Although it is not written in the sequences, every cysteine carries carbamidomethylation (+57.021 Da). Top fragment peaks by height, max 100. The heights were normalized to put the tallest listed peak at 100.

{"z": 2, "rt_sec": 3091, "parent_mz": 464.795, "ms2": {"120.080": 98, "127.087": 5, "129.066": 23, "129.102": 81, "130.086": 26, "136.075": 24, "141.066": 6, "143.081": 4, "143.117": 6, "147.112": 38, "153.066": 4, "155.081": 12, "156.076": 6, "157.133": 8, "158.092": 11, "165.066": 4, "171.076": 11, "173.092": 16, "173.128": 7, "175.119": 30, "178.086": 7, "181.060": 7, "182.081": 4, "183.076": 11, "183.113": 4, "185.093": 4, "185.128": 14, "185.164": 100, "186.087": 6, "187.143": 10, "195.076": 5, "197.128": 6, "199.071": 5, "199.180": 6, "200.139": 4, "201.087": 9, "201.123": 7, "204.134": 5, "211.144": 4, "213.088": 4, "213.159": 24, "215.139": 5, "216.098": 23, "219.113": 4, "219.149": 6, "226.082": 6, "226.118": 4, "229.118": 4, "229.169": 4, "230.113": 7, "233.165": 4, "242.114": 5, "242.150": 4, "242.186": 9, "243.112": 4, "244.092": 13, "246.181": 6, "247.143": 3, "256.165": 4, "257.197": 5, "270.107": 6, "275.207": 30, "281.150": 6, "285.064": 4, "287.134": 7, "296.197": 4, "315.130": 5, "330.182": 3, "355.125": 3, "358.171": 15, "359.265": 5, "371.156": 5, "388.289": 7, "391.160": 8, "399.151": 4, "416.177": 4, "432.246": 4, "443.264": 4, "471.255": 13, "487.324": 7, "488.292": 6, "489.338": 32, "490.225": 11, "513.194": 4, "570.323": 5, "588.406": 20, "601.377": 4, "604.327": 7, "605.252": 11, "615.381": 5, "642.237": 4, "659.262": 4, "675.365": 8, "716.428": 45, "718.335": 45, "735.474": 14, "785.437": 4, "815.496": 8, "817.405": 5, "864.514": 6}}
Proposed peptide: LVTQQLVK (confidence 99%)
Chemical formula: C42H77N11O12; Theoretical neutral mass: 927.5753 Da; Intensity explained: 32%; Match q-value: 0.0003; From protein: Cullin-associated NEDD8-dissociated protein 1 (CAND1, Q86VP6); Position in protein: 541-548; Taxon: Homo sapiens; Specificity: one end was not made by the enzyme; Order not fixed by the main ion series: none
Ion assignments: a2 185.164, y1-H2O 129.102, y6 716.428, y1 147.112, y1-NH3 130.086, b2 213.159, TQQ internal 358.171, TQQL internal 471.255, y7 815.496, y4 487.324, y2 246.181, b5 570.323, y5 615.381, y3 359.265, b3-H2O 296.197

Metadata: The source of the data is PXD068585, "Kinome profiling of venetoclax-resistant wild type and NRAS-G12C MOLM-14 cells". Origin (species): Homo sapiens. The study asks how acute myeloid leukemia cells become resistant to venetoclax and gilteritinib, with RAS pathway stimulation as the suspected cause. Kinome profiling by multiplexed kinase inhibitor bead enrichment compared MOLM-14 cells with wild type or G12C-mutant NRAS, either treatment-naive or venetoclax resistant. The sample: strain: MOLM-14; material: cells; genotype: NRAS G12C; extract: multiplexed kinase inhibitor bead enrichment. Proteolysis: trypsin. Tandem mass spectra were obtained on Q Exactive HF by means of HCD fragmentation.